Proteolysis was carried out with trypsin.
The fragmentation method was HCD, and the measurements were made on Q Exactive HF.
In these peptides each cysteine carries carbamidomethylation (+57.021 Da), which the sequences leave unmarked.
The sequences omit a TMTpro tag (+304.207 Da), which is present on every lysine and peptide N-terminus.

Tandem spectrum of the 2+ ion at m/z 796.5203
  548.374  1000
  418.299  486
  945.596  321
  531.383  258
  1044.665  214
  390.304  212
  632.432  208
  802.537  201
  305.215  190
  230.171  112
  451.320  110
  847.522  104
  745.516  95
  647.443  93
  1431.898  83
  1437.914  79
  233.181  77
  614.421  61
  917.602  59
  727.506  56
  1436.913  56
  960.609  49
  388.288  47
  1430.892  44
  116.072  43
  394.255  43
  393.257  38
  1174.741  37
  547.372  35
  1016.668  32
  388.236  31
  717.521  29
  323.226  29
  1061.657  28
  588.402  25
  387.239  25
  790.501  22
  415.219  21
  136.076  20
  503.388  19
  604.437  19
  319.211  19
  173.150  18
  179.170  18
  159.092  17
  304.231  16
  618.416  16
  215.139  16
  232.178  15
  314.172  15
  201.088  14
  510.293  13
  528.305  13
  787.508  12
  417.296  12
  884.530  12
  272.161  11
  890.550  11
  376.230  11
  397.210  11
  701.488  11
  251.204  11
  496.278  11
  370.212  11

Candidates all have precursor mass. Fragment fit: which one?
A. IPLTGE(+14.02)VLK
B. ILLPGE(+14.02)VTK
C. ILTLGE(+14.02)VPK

Answer: C, ILTLGE(+14.02)VPK. The matched b and y ions number 3 for A, 5 for B and 15 for C.

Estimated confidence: 90%
Matched peaks:
| m/z | ion |
|---|---|
| 201.088 | internal GE(+14.02) |
| 215.139 | internal LT |
| 272.161 | internal TLG |
| 305.215 | cleaved tag |
| 314.172 | internal LGE(+14.02) |
| 387.239 | y4-NH3^2 |
| 390.304 | a1 |
| 397.210 | internal GE(+14.02)VP |
| 415.219 | internal TLGE(+14.02) |
| 418.299 | b1 |
| 451.320 | y1 |
| 503.388 | a2 |
| 531.383 | b2 |
| 548.374 | y2 |
| 604.437 | a3 |
| 614.421 | b3-H2O |
| 632.432 | b3 |
| 647.443 | y3 |
| 717.521 | a4 |
| 727.506 | b4-H2O |
| 745.516 | b4 |
| 787.508 | p-H2O^2 |
| 790.501 | y4 |
| 802.537 | b5 |
| 847.522 | y5 |
| 917.602 | a6 |
| 945.596 | b6 |
| 960.609 | y6 |
| 1016.668 | a7 |
| 1044.665 | b7 |
| 1061.657 | y7 |
| 1174.741 | y8 |